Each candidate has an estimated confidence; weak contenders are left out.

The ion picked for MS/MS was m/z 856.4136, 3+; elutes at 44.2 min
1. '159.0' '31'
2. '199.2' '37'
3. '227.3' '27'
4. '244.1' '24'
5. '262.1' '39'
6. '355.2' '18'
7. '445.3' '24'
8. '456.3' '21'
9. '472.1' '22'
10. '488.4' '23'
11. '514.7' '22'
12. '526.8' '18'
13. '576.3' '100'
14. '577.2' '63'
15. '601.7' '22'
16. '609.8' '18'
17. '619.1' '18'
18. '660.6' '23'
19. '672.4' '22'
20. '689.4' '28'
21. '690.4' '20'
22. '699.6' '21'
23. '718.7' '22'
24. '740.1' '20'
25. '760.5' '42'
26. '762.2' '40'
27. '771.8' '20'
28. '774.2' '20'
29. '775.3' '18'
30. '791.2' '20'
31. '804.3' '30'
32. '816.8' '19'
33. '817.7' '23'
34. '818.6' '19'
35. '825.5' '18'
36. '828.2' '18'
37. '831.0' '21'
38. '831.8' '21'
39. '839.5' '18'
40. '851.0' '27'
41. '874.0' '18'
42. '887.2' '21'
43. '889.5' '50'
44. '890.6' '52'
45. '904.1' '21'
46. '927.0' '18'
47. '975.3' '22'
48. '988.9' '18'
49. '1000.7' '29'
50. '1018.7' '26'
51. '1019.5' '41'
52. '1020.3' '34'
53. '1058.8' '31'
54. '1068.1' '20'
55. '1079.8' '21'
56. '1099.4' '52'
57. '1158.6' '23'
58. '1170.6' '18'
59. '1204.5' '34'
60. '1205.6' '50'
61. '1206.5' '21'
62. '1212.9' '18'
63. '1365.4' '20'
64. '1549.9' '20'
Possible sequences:
#1 LIQPHVQASNNC[+57.0215]WEEAISQVDK at M+1 (moderate, 80%)
Neutral mass: 2566.219 Da (M+1 peak)
Peak annotations: 159.0 = immonium W, 199.2 = a_2, 227.3 = b_2, 244.1 = y_2-H2O, 262.1 = y_2, 355.2 = b_3, 445.3 = y_8++, 576.3 = y_5, 601.7 = b_11++, 672.4 = y_6-NH3, 689.4 = y_6, 740.1 = y_12++, 760.5 = y_7, 839.5 = b_14++, 889.5 = y_8, 904.1 = b_15++, 1018.7 = y_9, 1170.6 = y_20++, 1204.5 = y_10

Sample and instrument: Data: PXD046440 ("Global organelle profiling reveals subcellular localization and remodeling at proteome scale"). The study covers Homo sapiens and Human coronavirus OC43. Sample conditions: strain: HEK293; material: cells. Proteins were subjected to digestion with trypsin. Instrument and fragmentation method: Orbitrap Fusion Lumos, HCD. Low-resolution MS/MS; allow 0.5 m/z on fragment masses.